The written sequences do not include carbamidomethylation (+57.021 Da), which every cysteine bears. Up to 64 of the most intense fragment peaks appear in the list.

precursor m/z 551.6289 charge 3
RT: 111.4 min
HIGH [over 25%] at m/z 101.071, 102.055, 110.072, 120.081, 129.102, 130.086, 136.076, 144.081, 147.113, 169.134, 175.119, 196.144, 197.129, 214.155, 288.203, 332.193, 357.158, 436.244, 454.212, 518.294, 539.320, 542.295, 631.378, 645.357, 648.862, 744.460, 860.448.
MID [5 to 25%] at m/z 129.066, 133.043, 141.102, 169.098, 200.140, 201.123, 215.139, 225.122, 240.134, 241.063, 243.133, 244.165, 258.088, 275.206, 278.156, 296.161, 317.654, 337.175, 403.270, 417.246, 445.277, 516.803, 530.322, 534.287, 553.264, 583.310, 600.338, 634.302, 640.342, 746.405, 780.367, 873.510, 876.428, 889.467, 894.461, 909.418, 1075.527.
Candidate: CPVPPTQELLDQKK (high)
Mods: only the fixed ones
Elemental formula: C72H121N19O23S
Intensity explained: 43%
Organism: Homo sapiens
Order not fixed by the main ion series: C1-P2, P5-Q7
Fragment assignments: 101.071: Imm-Q; 102.055: Imm-E; 129.102: y1-H2O; 130.086: y1-NH3; 133.043: a1; 147.113: y1; 258.088: b2; 275.206: y2; 296.161: internal PPT; 357.158: b3; 403.270: y3; 454.212: b4; 518.294: y4; 553.264: internal PPTQE; 600.338: y10^2+; 631.378: y5; 634.302: b6-H2O; 640.342: y11-NH3^2+; 648.862: y11^2+; 744.460: y6; 780.367: b7; 873.510: y7; 909.418: b8

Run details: Sampled organism(s): Homo sapiens. Single-run proteomic profiling of ovarian cancer cell lines, immortalized ovarian surface epithelial cells, primary fallopian tube epithelial cells and high-grade serous ovarian tumours. Cell lines fall into epithelial, clear cell and mesenchymal proteome groups, compared with tumour tissue. Proteins were proteolysed with trypsin. MS/MS fragmentation: HCD.